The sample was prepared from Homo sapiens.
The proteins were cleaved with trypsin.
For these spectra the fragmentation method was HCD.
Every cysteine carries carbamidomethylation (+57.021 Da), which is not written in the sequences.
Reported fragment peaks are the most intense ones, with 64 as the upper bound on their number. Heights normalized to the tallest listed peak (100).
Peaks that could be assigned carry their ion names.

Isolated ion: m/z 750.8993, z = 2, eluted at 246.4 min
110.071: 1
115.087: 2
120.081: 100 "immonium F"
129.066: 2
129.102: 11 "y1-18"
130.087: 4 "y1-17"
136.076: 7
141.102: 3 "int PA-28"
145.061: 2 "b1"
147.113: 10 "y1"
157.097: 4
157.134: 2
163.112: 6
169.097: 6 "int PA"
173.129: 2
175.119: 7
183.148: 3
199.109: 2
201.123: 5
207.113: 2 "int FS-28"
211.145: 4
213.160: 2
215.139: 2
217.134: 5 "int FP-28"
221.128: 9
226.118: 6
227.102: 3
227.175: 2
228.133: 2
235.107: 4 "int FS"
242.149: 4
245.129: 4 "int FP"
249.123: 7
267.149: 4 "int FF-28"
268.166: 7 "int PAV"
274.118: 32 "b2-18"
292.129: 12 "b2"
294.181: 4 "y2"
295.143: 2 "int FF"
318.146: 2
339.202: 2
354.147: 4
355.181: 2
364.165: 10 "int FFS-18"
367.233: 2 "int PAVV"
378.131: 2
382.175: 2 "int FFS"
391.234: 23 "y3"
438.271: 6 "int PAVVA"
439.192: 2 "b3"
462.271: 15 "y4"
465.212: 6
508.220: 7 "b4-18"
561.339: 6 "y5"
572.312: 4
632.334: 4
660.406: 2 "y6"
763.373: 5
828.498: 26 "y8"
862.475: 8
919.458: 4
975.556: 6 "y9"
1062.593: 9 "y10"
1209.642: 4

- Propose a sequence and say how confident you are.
    (+43.01)-TFFSFPAVVAPFK, probability 0.99

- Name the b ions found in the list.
  b1, b2 and b3.

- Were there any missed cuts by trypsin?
  No site was missed.

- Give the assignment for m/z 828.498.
  Ion y8 is the peak at m/z 828.498: the last 8 residues (PAVVAPFK), charge 1+.

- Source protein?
  Glycine--tRNA ligase (GARS1, P41250), residues 603 to 615.